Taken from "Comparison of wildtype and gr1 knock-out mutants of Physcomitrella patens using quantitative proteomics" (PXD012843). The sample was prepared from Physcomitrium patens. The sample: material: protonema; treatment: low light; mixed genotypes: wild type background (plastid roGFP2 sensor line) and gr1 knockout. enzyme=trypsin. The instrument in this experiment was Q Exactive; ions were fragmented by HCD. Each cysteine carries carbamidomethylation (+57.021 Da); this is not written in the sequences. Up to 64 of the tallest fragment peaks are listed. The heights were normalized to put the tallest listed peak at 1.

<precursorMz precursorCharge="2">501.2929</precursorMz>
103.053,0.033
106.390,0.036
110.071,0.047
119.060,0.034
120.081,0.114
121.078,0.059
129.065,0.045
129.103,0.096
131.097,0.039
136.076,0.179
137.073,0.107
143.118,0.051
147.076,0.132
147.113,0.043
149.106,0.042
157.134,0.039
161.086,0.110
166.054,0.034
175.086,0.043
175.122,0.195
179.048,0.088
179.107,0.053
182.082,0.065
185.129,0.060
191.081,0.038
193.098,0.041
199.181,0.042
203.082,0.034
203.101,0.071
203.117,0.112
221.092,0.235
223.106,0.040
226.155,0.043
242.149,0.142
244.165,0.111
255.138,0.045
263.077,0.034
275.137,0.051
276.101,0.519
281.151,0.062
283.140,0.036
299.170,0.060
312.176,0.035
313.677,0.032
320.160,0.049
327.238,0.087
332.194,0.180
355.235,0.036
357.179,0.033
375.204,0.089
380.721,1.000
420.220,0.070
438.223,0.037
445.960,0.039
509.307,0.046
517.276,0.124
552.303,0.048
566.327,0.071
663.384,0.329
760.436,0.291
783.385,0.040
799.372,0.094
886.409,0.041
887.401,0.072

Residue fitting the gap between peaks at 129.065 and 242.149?
Observed difference: 113.084. Matching residue: leucine or isoleucine (L/I). Residue mass: 113.084.

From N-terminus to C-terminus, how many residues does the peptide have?
It contains 11 residues.

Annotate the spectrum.
- 147.11: y1
- 244.17: y2
- 509.31: y5
- 566.33: y6
- 663.38: y7
- 332.19: y7 2+
- 760.44: y8
- 380.72: y8 2+
- 129.07: b2
- 242.15: b3
- 129.10: y1-H2O
- 226.16: y2-H2O
- 420.22: int PGPPA
- 517.28: int PPGPPA

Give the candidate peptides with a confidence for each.
AGLPPGPPAPK
Est. probability: 0.99

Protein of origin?
peptidylprolyl isomerase (LOC112280945, A0A7I4FPX0), residues 75 to 85.